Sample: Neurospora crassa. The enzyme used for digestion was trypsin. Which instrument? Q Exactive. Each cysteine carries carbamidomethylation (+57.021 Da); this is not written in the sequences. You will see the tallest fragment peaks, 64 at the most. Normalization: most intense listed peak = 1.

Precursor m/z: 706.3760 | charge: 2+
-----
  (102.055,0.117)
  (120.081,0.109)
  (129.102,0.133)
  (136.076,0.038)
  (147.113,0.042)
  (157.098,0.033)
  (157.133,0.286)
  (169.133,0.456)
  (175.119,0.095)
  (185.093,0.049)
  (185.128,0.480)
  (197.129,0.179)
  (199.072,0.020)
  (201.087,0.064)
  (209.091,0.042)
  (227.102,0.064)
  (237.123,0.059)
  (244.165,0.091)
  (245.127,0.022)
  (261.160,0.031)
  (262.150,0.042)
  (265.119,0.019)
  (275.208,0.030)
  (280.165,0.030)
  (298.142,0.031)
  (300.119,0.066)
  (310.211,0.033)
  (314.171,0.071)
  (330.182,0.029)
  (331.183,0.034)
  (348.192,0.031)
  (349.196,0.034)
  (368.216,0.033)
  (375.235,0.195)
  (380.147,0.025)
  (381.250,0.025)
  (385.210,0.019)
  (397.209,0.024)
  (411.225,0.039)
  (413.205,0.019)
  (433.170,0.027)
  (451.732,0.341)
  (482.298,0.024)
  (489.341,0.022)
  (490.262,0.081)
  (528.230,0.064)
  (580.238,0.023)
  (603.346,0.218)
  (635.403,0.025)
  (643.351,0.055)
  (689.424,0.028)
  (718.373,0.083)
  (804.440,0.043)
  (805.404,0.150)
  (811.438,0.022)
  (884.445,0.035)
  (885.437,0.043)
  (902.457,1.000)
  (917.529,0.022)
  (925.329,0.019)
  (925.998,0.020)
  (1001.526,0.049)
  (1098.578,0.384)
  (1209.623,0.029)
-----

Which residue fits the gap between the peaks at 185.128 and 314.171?
The difference is 129.043, which corresponds to glutamate (E), residue mass 129.043.

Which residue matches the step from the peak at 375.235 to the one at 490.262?
It works out to 115.027, which fits aspartate (D) (residue mass 115.027).

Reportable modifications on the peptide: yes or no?
Negative.

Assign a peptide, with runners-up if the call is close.
LAEPVPSDIDISR
Confidence: very strong, 99%

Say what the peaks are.
902.457 is y8 | 185.128 is b2 | 169.133 is internal-PV-CO | 1098.578 is y10 | 451.732 is y8 2+ | 157.133 is a2 | 603.346 is y5 | 375.235 is y3 | 197.129 is internal-PV | 805.404 is y7 | 102.055 is imm E | 175.119 is y1 | 718.373 is y6 | 490.262 is y4 | 314.171 is b3 | 300.119 is internal-PSD | 227.102 is internal-EP | 201.087 is internal-AE | 528.230 is internal-PSDID | 185.093 is internal-PS | 1001.526 is y9 | 885.437 is y8-NH3 | 262.150 is y2 | 209.091 is internal-EP-H2O | 411.225 is b4 | 884.445 is y8-H2O | 157.098 is internal-PS-CO | 298.142 is internal-AEP | 397.209 is internal-AEPV | 245.127 is y2-NH3 | 413.205 is internal-PSDI

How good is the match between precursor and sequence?
The deviation from the calculated m/z of 706.3750 is +1.4 ppm.

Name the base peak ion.
m/z 902.457, ion y8, the last 8 residues (PSDIDISR), charge 1+.

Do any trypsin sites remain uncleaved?
Missed cleavages: none.